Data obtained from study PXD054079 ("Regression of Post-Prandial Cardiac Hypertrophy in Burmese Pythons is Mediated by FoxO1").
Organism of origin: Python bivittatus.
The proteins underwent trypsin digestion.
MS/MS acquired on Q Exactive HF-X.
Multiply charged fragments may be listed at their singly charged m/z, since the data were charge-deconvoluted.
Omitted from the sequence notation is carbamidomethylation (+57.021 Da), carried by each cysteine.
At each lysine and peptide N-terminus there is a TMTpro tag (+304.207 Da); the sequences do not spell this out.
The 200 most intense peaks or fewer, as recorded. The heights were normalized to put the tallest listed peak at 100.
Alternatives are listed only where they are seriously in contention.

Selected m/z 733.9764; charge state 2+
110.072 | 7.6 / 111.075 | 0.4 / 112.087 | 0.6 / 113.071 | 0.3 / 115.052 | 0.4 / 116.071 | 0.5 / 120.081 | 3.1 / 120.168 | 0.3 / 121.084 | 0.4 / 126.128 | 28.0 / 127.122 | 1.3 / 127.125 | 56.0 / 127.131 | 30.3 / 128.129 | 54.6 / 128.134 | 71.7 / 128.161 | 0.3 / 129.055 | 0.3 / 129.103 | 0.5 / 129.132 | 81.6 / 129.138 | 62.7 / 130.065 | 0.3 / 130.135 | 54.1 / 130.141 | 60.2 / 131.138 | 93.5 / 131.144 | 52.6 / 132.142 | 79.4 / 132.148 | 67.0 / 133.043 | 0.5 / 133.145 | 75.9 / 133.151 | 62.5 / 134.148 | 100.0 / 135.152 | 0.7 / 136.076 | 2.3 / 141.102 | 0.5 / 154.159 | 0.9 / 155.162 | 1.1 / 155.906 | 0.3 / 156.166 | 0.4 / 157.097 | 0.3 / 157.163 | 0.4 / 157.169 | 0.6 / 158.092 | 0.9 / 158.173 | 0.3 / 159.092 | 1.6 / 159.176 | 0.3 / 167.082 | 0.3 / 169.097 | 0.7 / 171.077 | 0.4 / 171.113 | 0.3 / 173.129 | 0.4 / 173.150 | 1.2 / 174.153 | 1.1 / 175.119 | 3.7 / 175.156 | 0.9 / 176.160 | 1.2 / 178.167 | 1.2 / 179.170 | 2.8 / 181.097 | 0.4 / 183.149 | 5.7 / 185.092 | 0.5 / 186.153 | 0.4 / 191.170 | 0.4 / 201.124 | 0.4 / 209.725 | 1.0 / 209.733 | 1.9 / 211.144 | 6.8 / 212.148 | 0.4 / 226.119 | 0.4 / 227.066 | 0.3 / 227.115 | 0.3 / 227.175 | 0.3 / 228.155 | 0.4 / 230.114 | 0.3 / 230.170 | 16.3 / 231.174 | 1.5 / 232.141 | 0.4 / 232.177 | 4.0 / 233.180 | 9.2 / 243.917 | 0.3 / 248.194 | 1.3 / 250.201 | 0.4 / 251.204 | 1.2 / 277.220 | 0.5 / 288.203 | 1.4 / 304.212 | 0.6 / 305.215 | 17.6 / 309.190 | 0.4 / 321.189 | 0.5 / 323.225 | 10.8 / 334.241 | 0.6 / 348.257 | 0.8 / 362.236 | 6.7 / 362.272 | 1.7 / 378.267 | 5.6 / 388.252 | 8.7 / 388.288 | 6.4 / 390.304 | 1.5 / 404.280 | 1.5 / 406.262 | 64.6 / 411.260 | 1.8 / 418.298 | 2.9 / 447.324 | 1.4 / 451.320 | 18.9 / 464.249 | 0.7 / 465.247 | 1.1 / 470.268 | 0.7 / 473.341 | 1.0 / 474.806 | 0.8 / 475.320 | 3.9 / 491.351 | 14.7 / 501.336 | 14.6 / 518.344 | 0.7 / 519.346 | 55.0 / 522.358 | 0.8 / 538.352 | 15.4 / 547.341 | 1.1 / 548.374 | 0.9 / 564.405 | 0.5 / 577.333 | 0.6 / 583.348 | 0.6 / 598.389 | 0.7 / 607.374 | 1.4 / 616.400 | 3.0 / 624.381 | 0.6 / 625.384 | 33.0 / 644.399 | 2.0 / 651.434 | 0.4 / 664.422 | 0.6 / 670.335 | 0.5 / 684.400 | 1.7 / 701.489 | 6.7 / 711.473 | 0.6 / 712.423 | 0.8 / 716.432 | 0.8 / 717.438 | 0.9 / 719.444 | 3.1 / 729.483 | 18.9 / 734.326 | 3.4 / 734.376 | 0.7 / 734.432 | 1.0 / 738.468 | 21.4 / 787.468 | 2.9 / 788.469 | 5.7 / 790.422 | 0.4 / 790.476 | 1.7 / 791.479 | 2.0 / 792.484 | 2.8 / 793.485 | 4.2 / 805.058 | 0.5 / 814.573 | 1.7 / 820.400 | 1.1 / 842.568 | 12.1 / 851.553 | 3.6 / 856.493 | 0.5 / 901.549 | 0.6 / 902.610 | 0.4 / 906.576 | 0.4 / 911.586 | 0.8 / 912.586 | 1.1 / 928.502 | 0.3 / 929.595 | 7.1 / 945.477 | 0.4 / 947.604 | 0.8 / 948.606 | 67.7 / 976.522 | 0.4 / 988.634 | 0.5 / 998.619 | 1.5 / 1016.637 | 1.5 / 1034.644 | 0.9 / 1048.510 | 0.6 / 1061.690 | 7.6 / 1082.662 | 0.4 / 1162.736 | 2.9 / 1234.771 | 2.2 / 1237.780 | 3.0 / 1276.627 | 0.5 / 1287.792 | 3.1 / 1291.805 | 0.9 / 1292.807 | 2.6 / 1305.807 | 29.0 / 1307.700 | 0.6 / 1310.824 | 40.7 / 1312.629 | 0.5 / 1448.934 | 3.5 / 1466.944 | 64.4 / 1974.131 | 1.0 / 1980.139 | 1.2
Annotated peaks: [(451.320, "y1"), (538.352, "y2"), (625.384, "y3"), (738.468, "y4"), (851.553, "y5"), (948.606, "y6"), (474.806, "y6 2+"), (1061.690, "y7"), (406.262, "b1"), (519.346, "b2"), (616.400, "b3"), (729.483, "b4"), (842.568, "b5"), (929.595, "b6"), (1016.637, "b7"), (607.374, "y3-H2O"), (501.336, "b2-H2O"), (598.389, "b3-H2O"), (711.473, "b4-H2O"), (911.586, "b6-H2O"), (998.619, "b7-H2O"), (378.267, "a1"), (491.351, "a2"), (701.489, "a4"), (814.573, "a5"), (988.634, "a7"), (1466.944, "p"), (173.129, "int(IS-CO)"), (183.149, "int(IP-CO)"), (201.124, "int(IS)"), (211.144, "int(IP)"), (227.175, "int(II)"), (411.260, "int(PIIS)"), (305.215, "cleaved tag"), (126.128, "reporter ion"), (127.122, "reporter ion"), (127.125, "reporter ion"), (127.131, "reporter ion"), (128.129, "reporter ion"), (128.134, "reporter ion"), (129.132, "reporter ion"), (129.138, "reporter ion"), (130.135, "reporter ion"), (130.141, "reporter ion"), (131.138, "reporter ion"), (131.144, "reporter ion"), (132.142, "reporter ion"), (132.148, "reporter ion"), (133.145, "reporter ion"), (133.151, "reporter ion"), (134.148, "reporter ion"), (135.152, "reporter ion"), (212.148, "int(IP) isotope")]
Match: TIPIISSK
Confidence: near certain
Mods: only the fixed ones | Molecular formula: C55[13C]14H121N11[15N]4O18 | Intensity explained: 85% | Source protein: Apolipoprotein B-100 (APOB, A0A9F3QUS3) | Protein positions: 3426-3433 | Measured neutral mass: 1465.938 Da